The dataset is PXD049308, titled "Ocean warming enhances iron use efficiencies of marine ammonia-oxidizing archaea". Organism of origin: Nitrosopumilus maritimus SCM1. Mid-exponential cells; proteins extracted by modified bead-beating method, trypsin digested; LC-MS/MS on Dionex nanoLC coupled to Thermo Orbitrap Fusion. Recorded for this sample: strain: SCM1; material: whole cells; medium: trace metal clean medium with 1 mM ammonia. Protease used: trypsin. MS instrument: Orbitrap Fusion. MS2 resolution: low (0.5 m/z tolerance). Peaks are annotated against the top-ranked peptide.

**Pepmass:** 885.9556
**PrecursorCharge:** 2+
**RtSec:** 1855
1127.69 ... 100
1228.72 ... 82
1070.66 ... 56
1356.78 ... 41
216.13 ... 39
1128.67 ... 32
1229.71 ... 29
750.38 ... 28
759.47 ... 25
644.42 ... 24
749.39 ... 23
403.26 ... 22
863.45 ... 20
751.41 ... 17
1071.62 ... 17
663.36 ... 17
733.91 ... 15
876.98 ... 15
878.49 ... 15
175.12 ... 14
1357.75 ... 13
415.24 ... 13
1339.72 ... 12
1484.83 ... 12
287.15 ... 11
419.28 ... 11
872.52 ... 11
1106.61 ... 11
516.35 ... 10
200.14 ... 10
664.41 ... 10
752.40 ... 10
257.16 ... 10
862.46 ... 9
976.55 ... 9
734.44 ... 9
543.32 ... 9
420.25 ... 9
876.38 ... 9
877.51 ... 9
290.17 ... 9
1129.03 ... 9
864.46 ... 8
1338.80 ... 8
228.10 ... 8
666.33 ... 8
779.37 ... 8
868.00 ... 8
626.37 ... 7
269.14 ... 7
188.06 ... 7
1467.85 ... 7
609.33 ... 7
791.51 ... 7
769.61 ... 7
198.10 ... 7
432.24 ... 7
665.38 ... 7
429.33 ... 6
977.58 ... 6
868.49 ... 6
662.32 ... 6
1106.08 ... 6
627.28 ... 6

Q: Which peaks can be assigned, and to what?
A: 175.12 = y1+, 188.06 = a2+, 198.10 = b2-H2O+, 216.13 = b2+, 269.14 = b3-H2O+, 287.15 = b3+, 290.17 = y2+, 403.26 = y3+, 415.24 = b4+, 516.35 = y4+, 543.32 = b5+, 626.37 = b6-H2O+, 644.42 = y5+ or b6+, 733.91 = y13-H2O++, 759.47 = y6+, 769.61 = y14-H2O++, 872.52 = y7+, 876.98 = p-H2O++, 1070.66 = y9+, 1071.62 = y9+ isotope, 1127.69 = y10+, 1128.67 = y10+ isotope, 1228.72 = y11+, 1229.71 = y11+ isotope, 1338.80 = y12-H2O+, 1339.72 = y12-NH3+, 1356.78 = y12+, 1357.75 = y12+ isotope, 1467.85 = y13-NH3+, 1484.83 = y13+

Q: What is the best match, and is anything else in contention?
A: NTAQQTGPTLDQILDR
Probability correct: 99%

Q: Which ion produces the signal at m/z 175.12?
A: The signal at m/z 175.12 corresponds to y1+, namely the last residue (R), charge 1+.

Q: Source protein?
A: Probable deoxyhypusine synthase 2 (Nmar_0928, A9A2B3), residues 247 to 262.